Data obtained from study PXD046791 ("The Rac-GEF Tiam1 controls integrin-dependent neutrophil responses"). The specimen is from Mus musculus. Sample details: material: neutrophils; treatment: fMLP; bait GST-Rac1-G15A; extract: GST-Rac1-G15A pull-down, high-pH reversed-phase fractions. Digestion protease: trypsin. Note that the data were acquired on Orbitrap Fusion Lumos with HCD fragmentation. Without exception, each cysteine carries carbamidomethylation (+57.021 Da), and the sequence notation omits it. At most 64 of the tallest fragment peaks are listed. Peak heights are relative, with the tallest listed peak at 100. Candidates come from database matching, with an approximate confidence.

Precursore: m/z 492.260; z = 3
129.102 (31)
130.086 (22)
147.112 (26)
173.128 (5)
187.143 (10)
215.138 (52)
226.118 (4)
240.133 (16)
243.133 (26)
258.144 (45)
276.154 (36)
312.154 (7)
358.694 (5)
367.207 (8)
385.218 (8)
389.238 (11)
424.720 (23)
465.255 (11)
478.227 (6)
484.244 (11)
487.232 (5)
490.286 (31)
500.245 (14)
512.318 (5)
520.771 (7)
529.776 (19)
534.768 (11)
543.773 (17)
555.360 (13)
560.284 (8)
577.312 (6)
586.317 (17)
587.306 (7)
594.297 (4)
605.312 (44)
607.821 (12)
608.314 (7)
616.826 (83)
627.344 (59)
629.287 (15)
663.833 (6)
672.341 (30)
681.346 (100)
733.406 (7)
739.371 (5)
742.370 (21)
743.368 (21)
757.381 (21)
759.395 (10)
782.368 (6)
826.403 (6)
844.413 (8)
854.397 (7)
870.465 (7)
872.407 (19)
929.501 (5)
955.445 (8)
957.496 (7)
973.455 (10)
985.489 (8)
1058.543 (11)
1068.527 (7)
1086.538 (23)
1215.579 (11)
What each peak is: none made
Match: unidentified
Neutral mass: 1473.758 Da